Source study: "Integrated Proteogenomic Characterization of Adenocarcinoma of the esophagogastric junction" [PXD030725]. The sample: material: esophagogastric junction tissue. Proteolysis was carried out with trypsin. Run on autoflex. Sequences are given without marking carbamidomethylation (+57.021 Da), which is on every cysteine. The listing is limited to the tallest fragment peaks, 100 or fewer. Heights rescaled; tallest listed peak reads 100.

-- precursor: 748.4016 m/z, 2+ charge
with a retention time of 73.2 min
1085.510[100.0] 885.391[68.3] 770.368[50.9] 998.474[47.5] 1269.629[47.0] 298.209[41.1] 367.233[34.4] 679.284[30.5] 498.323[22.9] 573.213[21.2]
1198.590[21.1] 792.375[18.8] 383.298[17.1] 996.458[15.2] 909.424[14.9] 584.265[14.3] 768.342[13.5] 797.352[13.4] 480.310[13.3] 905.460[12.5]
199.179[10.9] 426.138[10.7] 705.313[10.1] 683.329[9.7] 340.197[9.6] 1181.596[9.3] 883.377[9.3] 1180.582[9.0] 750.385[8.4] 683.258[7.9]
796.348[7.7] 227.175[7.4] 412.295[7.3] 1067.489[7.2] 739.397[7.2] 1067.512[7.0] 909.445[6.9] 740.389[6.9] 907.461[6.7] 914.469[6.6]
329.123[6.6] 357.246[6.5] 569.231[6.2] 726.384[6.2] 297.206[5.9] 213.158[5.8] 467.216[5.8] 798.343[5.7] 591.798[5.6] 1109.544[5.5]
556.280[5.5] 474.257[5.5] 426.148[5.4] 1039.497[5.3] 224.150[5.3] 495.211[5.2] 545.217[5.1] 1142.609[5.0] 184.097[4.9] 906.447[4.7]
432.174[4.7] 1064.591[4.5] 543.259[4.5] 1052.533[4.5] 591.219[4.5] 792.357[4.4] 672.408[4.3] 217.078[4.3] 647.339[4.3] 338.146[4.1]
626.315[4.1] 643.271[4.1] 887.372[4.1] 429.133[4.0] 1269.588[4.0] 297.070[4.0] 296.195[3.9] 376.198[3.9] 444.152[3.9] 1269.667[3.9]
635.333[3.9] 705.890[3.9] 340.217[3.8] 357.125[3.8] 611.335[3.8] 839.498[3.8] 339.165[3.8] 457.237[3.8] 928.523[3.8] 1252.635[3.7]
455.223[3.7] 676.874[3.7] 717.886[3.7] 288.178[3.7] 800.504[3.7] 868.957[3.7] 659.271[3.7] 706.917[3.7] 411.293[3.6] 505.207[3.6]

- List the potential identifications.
  LIALSIDSVEDHLA, 0.99

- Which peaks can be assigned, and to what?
  340.197: y(3) | 455.223: y(4) | 584.265: y(5) | 683.329: y(6) | 770.368: y(7) | 885.391: y(8) | 998.474: y(9) | 1085.510: y(10) | 543.259: y(10)(2+) | 1198.590: y(11) | 1269.629: y(12) | 227.175: b(2) | 298.209: b(3) | 411.293: b(4) | 498.323: b(5) | 647.339: b(12)(2+) | 1067.512: y(10)-H2O | 1180.582: y(11)-H2O | 626.315: y(12)-H2O(2+) | 480.310: b(5)-H2O | 199.179: a(2) | 383.298: a(4) | 739.397: parent-H2O(2+)

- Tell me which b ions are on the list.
  b2, b3, b4, b5 and b12.

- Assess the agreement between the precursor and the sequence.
  From the calculated m/z, 748.4038, an error of -2.9 ppm follows.

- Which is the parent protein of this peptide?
  Peroxiredoxin-6 (PRDX6, P30041), residues 68 to 81.

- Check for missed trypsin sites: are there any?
  Missed sites: 0.